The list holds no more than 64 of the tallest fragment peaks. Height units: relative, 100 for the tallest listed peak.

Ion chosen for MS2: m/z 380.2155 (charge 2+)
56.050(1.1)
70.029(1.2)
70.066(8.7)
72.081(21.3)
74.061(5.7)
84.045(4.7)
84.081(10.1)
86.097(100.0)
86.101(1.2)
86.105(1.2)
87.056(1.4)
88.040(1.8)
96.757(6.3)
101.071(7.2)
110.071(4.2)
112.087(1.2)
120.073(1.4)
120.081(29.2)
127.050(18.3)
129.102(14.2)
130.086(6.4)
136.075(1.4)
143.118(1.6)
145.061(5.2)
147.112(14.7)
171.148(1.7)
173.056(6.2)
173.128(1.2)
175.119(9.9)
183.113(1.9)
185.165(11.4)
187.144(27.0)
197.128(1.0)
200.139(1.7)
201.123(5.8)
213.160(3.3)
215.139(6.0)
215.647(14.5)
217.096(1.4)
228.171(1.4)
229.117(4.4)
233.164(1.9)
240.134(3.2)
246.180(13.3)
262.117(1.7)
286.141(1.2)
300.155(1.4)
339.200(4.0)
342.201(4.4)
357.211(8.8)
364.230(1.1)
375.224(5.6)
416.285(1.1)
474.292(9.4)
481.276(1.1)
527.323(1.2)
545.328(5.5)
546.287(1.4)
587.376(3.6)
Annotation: 147.112 y1, 246.180 y2, 375.224 y3, 474.292 y4, 587.376 y5, 173.056 b2, 286.141 b3, 129.102 y1-H2O, 130.086 y1-NH3, 228.171 y2-H2O, 357.211 y3-H2O, 145.061 a2, 185.165 internal LV-CO, 201.123 internal DL-CO, 213.160 internal LV, 229.117 internal DL, 342.201 internal LVE, 72.081 imm. V, 84.045 imm. E-H2O, 84.081 imm. K-NH3, 86.097 imm. L/I, 88.040 imm. D
Match: GDLVEVK
Confidence: 0.99
Modified residues: none
Formula: C33H58N8O12
Share of listed intensity explained: 59%
Backbone bonds with an ion: 5 of 6
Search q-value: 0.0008
Protein: Sodium/potassium-transporting ATPase subunit alpha (TRIADDRAFT_63163, B3RIH3)
Stretches of unproven order: G1-D2

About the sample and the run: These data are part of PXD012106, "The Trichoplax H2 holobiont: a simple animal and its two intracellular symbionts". Organism of origin: Trichoplax sp. H2. Conditions of this sample: material: whole animals. Protease: trypsin. The instrument was Q Exactive, and the fragmentation method was HCD.